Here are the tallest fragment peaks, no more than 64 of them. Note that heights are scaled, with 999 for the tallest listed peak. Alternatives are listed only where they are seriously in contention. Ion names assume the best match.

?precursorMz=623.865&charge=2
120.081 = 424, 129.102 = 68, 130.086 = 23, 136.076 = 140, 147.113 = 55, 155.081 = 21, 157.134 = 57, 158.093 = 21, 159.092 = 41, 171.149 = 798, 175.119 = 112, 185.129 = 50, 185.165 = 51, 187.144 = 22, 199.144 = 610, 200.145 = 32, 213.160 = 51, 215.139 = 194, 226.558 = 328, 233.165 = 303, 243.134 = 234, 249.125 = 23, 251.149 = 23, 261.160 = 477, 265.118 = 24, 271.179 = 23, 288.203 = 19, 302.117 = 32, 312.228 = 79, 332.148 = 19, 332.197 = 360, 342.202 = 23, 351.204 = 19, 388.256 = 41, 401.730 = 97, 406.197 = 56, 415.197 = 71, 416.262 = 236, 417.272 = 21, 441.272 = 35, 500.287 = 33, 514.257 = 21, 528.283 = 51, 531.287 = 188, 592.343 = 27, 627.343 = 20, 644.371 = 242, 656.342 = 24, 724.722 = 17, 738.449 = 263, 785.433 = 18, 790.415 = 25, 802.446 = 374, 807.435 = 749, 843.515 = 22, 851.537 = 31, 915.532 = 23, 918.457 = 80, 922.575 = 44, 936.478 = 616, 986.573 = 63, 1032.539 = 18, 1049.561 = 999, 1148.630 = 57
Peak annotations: 120.081 = immonium F, 129.102 = y1-H2O, 130.086 = y1-NH3, 147.113 = y1, 233.165 = a2, 261.160 = b2, 302.117 = int(PGM(ox)), 332.197 = b3, 388.256 = y3, 401.730 = y7²⁺, 528.283 = int(PGM(ox)IL), 656.342 = int(PGM(ox)ILQ), 738.449 = y7-CH4SO, 785.433 = y7-NH3, 802.446 = y7, 851.537 = y8-CH4SO, 915.532 = y8, 922.575 = y9-CH4SO, 986.573 = y9
Call: FLALPGM(ox)ILQK
How sure: very likely, 90%
Could also be: FLALP(ox)GMILQK [long shot, 10%]
Too few site-determining ions to place the modification firmly.
Modified residues: oxidation on M7
Molecular formula: C59H99N13O14S
Bonds covered: 5 of 10
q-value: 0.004
From protein: Metal-dependent enzyme (Ferpe_0513, H9UAV8)

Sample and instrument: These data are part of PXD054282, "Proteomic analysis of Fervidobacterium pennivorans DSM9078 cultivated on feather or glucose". Organism: Fervidobacterium pennivorans DSM 9078. Sample conditions: strain: DSM 9078; genome: CP003260. enzyme=trypsin. Instrument | Orbitrap Exploris 480.